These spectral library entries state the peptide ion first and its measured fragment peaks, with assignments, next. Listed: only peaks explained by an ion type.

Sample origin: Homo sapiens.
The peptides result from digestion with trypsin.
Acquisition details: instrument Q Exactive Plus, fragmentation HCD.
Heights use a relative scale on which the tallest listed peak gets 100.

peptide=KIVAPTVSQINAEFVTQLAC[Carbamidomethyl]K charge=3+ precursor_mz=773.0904
120.081 : 92 immonium F | 129.102 : 84 y1-H2O | 147.113 : 48 y1 | 186.089 : 14 NA internal | 201.124 : 19 TV internal | 216.099 : 30 SQ internal | 307.144 : 45 y2 | 341.256 : 23 b3
378.180 : 43 y3 | 412.295 : 43 b4 | 483.748 : 13 y8^2+ | 491.266 : 35 y4 | 602.298 : 13 y5-NH3 | 610.396 : 16 b6 | 611.857 : 19 b12^2+ | 619.315 : 18 y5
709.463 : 41 b7 | 720.367 : 100 y6 | 741.401 : 15 b14-NH3^2+ | 819.438 : 66 y7 | 924.550 : 55 b9 | 966.513 : 69 y8 | 1037.630 : 24 b10 | 1095.558 : 53 y9
1166.585 : 30 y10 | 1280.633 : 48 y11
Match probability: 0.99

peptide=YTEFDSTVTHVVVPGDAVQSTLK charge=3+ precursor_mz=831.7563
110.071 : 14 immonium H | 129.102 : 16 y1-H2O | 136.076 : 75 immonium Y | 147.113 : 13 y1 | 171.150 : 10 VV-CO internal | 199.144 : 12 VV internal | 237.124 : 46 a2 | 247.107 : 24 b2-H2O
265.117 : 31 b2 | 376.150 : 15 b3-H2O | 508.273 : 65 y10^2+ | 576.339 : 17 y5 | 640.801 : 17 b11^2+ | 725.405 : 10 y14^2+ | 746.436 : 8 y7 | 918.484 : 14 y9
977.026 : 13 y19^2+ | 977.526 : 23 y19^2+ isotope | 1015.543 : 100 y10 | 1050.561 : 24 y20^2+ | 1114.608 : 16 y11 | 1115.094 : 26 y21^2+ | 1165.598 : 9 y22^2+ | 1166.095 : 16 y22^2+ isotope
1213.668 : 23 y12 | 1312.762 : 9 y13 | 1478.727 : 14 b13
Match probability: 0.99

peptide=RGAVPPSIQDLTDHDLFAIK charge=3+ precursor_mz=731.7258
110.071 : 30 immonium H | 120.081 : 32 immonium F | 129.102 : 48 y1-H2O | 130.086 : 33 y1-NH3 | 147.113 : 75 y1 | 241.147 : 20 b5^2+ | 244.092 : 17 QD internal | 260.197 : 22 y2
331.233 : 12 y3 | 380.728 : 16 b8-H2O^2+ | 384.235 : 92 b4 | 478.300 : 12 y4 | 511.283 : 11 b10^2+ | 586.816 : 12 y10^2+ | 638.315 : 21 PPSIQD internal | 647.360 : 33 b7-H2O
665.373 : 54 b7 | 699.853 : 16 y12-NH3^2+ | 706.413 : 18 y6 | 708.365 : 12 y12^2+ | 725.722 : 33 parent-H2O^3+ | 744.374 : 11 b14^2+ | 750.461 : 29 a8 | 778.456 : 51 b8
801.883 : 49 b15^2+ | 843.464 : 22 y7 | 858.442 : 41 b16^2+ | 906.501 : 17 b9 | 931.967 : 44 b17^2+ | 932.474 : 57 b17^2+ isotope | 958.492 : 25 y8 | 967.489 : 100 b18^2+
1021.545 : 49 b10 | 1024.016 : 15 b19^2+ | 1059.558 : 47 y9 | 1287.656 : 27 y11 | 1350.701 : 15 b13
Match probability: 0.99